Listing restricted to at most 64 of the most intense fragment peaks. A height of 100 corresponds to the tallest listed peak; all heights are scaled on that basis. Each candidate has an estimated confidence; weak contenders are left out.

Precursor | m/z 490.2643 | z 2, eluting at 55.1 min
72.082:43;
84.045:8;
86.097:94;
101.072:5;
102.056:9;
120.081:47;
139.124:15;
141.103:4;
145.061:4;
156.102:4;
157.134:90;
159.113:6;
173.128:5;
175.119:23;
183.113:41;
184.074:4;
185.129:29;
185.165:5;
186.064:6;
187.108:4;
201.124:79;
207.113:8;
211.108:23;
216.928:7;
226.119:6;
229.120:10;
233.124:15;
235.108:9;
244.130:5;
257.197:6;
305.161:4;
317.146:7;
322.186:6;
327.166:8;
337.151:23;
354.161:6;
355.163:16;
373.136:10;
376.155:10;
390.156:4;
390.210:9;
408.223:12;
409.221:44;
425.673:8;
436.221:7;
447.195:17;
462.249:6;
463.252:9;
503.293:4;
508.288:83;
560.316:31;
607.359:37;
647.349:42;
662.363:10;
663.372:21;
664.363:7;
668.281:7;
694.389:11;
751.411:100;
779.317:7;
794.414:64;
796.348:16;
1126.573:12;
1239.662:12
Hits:
  EVGSVVSFR [secure]
Mods: none | Elemental formula: C43H70N12O14 | Error: +0.6 ppm | Explained intensity: 46% | Bonds covered: 7 of 8 | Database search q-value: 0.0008 | Source protein: Cleavage stimulation factor subunit 2 tau variant (CSTF2T, Q9H0L4)
Labelled peaks:
imm. V	72.08
imm. E-H2O	84.05
a1	102.06
imm. F	120.08
internal GS	145.06
internal SV-CO	159.11
y1	175.12
internal SV	187.11
a2	201.12
internal SF-CO	207.11
b2-H2O	211.11
internal VGS-H2O	226.12
b2	229.12
internal SF	235.11
internal VGS	244.13
y2-NH3	305.16
y2	322.19
b4-H2O	355.16
y3	409.22
y4	508.29
y5	607.36
y6	694.39
y7	751.41
Likely also present: AIFSGISQR/2 at m/z 489.77, with b2 185.13, y3 390.21, y4 503.29, y5 560.32, y6 647.35, y7 794.41

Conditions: Source species: Homo sapiens. The sample: extract: MHC class I immunoprecipitated peptides. The peptides were measured without protease digestion. Run on orbitrap.